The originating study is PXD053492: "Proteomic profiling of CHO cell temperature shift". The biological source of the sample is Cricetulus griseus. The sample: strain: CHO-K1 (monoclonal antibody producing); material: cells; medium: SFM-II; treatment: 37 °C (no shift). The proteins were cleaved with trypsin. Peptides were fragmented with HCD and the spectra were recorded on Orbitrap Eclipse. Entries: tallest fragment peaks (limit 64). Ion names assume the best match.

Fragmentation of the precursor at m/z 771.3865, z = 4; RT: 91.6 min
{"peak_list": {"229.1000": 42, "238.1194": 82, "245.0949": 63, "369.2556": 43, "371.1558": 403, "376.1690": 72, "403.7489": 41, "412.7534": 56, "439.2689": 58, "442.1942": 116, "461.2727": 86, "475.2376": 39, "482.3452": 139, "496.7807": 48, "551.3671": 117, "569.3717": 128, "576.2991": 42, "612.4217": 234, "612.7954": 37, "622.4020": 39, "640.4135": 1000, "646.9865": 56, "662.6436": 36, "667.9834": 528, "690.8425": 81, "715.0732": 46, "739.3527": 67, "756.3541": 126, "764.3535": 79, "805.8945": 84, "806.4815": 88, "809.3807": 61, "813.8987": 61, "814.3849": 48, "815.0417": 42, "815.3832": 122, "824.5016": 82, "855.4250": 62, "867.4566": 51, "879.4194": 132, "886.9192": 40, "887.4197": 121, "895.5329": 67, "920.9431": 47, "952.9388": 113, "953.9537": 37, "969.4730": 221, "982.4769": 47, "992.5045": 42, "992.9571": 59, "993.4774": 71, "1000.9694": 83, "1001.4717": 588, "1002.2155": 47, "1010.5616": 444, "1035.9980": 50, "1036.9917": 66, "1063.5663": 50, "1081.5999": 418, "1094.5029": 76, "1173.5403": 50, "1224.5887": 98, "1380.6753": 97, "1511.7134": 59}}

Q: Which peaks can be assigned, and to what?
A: [(245.0949, "PM(ox) internal"), (369.2556, "b3"), (371.1558, "PSAD internal"), (403.7489, "b8-H2O^2+"), (412.7534, "b8^2+"), (439.2689, "b9-H2O^2+"), (442.1942, "PSADA internal"), (461.2727, "y4"), (482.3452, "b4"), (496.7807, "b10-H2O^2+"), (551.3671, "b5-H2O"), (569.3717, "b5"), (576.2991, "y5"), (612.4217, "a6"), (612.7954, "y10^2+"), (622.4020, "b6-H2O"), (640.4135, "b6"), (667.9834, "y17^3+"), (690.8425, "y12^2+"), (739.3527, "y6"), (756.3541, "y13^2+"), (805.8945, "y14^2+"), (806.4815, "b8-H2O"), (815.0417, "y22^3+"), (824.5016, "b8"), (867.4566, "y7"), (879.4194, "y15^2+"), (895.5329, "b9"), (920.9431, "y16-CH4SO^2+"), (952.9388, "y16^2+"), (969.4730, "y17-CH4SO^2+"), (982.4769, "y8"), (992.9571, "y17-NH3^2+"), (1001.4717, "y17^2+"), (1010.5616, "b10"), (1036.9917, "y18^2+"), (1081.5999, "b11"), (1094.5029, "y19^2+"), (1173.5403, "y21^2+"), (1224.5887, "y10"), (1380.6753, "y12"), (1511.7134, "y13")]

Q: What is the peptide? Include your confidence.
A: RVIISAPSADAPM(ox)FVMGVNQDKYDNSLK, 95%

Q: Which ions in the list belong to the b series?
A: b3, b4, b5, b6, b8, b9, b10 and b11.

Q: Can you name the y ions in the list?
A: y4, y5, y6, y7, y8, y10, y12, y13, y14, y15, y16, y17, y18, y19, y21 and y22.

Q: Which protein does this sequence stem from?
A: Glyceraldehyde-3-phosphate dehydrogenase (GAPDH, P17244), residues 116 to 143; the same sequence is also encoded elsewhere (other genes: 7).